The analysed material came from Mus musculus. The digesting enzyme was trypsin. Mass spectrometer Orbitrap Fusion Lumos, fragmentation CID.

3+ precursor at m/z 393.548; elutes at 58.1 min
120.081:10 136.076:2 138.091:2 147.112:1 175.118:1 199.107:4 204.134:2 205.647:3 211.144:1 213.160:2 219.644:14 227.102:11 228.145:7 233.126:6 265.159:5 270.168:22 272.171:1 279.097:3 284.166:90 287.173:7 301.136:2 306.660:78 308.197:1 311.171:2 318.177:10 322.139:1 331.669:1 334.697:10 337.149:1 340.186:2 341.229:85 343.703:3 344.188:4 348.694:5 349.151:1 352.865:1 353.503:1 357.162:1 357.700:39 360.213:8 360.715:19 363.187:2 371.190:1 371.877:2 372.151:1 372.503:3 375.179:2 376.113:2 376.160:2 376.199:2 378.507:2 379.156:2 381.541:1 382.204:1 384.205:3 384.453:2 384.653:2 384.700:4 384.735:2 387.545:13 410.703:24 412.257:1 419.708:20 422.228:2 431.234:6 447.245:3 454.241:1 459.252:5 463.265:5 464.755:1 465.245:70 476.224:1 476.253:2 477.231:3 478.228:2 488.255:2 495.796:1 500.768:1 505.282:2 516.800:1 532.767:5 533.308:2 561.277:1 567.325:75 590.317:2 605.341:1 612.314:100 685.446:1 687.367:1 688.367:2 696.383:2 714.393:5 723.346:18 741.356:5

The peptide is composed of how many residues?
10 amino acid residues.

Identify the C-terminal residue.
Lysine (K).

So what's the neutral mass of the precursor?
It comes to 1177.622 Da, via (m/z − 1.00728) × 3.

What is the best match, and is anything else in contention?
RALPEFFNGK - 99%

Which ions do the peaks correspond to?
147.112 (y1 +K); 204.134 (y2 +G); 318.177 (y3 +N); 465.245 (y4 +F); 233.126 (y4²⁺); 612.314 (y5 +F); 306.660 (y5²⁺); 741.356 (y6 +E); 419.708 (y7²⁺ +P); 476.253 (y8²⁺ +L); 228.145 (b2 +RA); 341.229 (b3 +L); 219.644 (b4²⁺ +P); 567.325 (b5 +E); 284.166 (b5²⁺); 714.393 (b6 +F); 357.700 (b6²⁺); 431.234 (b7²⁺ +F); 488.255 (b8²⁺ +N); 723.346 (y6-H2O); 410.703 (y7-H2O²⁺); 696.383 (b6-H2O); 348.694 (b6-H2O²⁺); 422.228 (b7-H2O²⁺); 387.545 (precursor-H2O³⁺); 199.107 (PE-CO internal); 211.144 (LP internal); 227.102 (PE internal); 340.186 (LPE internal); 120.081 (immonium F)